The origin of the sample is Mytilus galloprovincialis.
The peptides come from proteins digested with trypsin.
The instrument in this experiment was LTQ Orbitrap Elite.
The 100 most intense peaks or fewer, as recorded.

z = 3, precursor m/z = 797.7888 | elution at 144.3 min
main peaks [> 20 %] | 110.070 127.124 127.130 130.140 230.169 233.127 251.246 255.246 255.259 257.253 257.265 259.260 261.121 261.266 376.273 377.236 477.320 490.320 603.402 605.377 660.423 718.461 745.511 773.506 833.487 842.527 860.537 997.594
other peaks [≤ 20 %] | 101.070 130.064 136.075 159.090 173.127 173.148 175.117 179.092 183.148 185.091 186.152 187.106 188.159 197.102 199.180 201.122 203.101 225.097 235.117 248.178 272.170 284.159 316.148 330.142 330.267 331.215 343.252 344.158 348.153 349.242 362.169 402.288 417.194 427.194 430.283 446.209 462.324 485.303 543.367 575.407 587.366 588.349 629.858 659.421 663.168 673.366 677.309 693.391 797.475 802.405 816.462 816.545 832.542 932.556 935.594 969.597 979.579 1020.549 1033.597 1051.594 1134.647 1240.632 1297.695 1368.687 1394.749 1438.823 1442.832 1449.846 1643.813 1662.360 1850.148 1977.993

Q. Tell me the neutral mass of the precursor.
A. Neutral mass: 2390.345 Da; formula: (m/z − 1.00728) × 3.

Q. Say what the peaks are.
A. 101.070 Q immonium | 110.070 H immonium | 127.124 reporter | 127.130 reporter | 130.140 reporter | 136.075 Y immonium | 173.127 int(IS-CO) | 185.091 int(TT-H2O) | 197.102 int(SH-CO) | 201.122 int(IS) | 203.101 int(TT) | 225.097 int(SH) | 230.169 intact tag | 233.127 int(PY-CO) | 235.117 int(HP) | 261.121 int(PY) | 316.148 int(TVD) | 344.158 int(PYT-H2O) | 349.242 a1+ | 362.169 int(PYT) | 376.273 y1+ | 377.236 b1+ | 417.194 int(TTVD) | 462.324 a2+ | 477.320 y2+ | 490.320 b2+ | 575.407 a3+ | 587.366 y3-H2O+ | 588.349 y3-NH3+ | 603.402 b3+ | 605.377 y3+ | 660.423 b4+ | 677.309 int(PYTTVD) | 718.461 y4+ | 745.511 a5+ | 773.506 b5+ | 816.462 y5-NH3+ | 832.542 a6+ | 833.487 y5+ | 842.527 b6-H2O+ | 860.537 b6+ | 932.556 y6+ | 969.597 a7+ | 979.579 b7-H2O+ | 997.594 b7+ | 1033.597 y7+ | 1134.647 y8+

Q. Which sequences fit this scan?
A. [TMT6plex]-FLLGISHPYTTVDIQTK[TMT6plex]
Estimated probability: 99%